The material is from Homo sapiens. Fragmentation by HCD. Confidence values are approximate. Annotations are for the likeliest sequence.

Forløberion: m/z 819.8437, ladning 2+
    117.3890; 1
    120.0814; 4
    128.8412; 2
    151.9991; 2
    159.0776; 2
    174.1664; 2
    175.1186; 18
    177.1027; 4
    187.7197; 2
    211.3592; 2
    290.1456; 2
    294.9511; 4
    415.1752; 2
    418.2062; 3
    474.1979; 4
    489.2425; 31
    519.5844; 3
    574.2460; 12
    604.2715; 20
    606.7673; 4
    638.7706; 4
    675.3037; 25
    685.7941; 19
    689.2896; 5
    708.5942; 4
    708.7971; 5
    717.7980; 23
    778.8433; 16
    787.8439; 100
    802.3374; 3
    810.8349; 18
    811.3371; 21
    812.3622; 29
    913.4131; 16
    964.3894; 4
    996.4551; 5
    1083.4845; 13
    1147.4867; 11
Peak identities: 175.1186 y_1; 290.1456 y_2; 418.2062 y_3; 489.2425 y_4; 604.2715 y_5; 675.3037 y_6; 812.3622 y_7; 913.4131 y_8; 1147.4867 y_10; 574.2460 y_10++; 638.7706 y_11++; 689.2896 y_12++; 717.7980 y_13++; 964.3894 b_9; 996.4551 y_9-CH4SO; 1083.4845 y_10-CH4SO; 606.7673 y_11-CH4SO++; 708.7971 y_13-H2O++; 474.1979 b_5-H2O; 177.1027 a_2; 787.8439 p-CH4SO++; 810.8349 p-H2O++; 811.3371 p-NH3++; 159.0776 GT internal; 120.0814 imm(F)
Match: GFGTESM(ox)THADAQDR
Estimated confidence: high
Mods: oxidation on M7 | Calculated monoisotopic mass: 1637.6740 Da | Matched intensity: 86% | Bond coverage: 12 of 14 | Taxon: Homo sapiens | Observed mass: 1637.673 Da | Residues whose order the peaks leave open: G1-F2, S6-M7